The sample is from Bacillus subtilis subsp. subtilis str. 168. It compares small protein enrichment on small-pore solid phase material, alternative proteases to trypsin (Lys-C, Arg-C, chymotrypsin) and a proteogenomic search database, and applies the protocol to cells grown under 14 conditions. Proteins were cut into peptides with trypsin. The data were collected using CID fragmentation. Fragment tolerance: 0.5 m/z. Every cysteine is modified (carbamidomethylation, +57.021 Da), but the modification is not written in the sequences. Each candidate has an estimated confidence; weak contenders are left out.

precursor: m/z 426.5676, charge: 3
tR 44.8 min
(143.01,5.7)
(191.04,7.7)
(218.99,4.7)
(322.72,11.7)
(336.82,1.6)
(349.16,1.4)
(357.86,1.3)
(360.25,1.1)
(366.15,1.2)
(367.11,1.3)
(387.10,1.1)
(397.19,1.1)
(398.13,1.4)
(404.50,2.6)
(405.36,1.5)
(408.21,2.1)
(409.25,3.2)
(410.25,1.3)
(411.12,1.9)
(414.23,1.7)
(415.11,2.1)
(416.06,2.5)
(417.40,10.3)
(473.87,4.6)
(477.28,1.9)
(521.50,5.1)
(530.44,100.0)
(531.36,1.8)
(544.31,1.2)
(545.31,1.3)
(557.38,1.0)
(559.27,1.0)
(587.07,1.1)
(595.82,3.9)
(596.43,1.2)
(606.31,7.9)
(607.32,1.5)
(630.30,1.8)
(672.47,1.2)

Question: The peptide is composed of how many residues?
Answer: It has 11 residues.

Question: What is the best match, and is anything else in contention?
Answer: SMLRAIEQTTK (prob. 0.99)

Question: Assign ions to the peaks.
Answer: y5 606.31 | y8(2+) 473.87 | y9(2+) 530.44 | y10(2+) 595.82 | b2 218.99 | y9-18(2+) 521.50 | a2 191.04 | y5 13C 607.32